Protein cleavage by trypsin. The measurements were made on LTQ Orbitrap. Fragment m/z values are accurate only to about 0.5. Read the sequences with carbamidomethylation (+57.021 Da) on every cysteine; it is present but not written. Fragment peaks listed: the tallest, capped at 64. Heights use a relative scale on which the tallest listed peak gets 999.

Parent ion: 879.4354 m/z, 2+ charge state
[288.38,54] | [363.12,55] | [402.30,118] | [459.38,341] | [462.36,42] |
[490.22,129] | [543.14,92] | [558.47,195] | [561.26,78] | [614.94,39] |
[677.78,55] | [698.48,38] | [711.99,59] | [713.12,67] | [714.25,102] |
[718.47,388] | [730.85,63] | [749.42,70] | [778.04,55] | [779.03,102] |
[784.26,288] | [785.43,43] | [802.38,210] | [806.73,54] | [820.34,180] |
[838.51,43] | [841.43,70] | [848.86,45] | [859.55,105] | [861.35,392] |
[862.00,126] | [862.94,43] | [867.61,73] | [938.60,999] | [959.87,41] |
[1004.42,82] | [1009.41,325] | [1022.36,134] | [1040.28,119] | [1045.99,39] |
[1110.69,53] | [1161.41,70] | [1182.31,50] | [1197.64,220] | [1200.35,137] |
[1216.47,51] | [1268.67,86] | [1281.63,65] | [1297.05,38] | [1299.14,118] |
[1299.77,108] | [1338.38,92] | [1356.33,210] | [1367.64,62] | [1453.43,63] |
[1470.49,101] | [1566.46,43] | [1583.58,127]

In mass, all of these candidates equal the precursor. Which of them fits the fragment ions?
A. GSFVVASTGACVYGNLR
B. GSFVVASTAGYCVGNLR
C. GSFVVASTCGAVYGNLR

B
Matched b and y ions per candidate: 16 for A, 21 for B and 15 for C.

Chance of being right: 99%
Fragment annotation:
ion	m/z
y2	288.38
y3	402.30
y4	459.38
y5	558.47
y6	718.47
y8	938.60
y9	1009.41
y11	1197.64
y12	1268.67
y13	1367.64
b5	490.22
b6	561.26
b8	749.42
b9	820.34
b11	1040.28
b12	1200.35
b13	1299.77
b14	1356.33
b15	1470.49
b16	1583.58
b6-H2O	543.14
b9-H2O	802.38
b10-H2O	859.55
b11-H2O	1022.36
b12-H2O	1182.31
b13-H2O	1281.63
b14-H2O	1338.38
b15-NH3	1453.43
a4	363.12
a5	462.36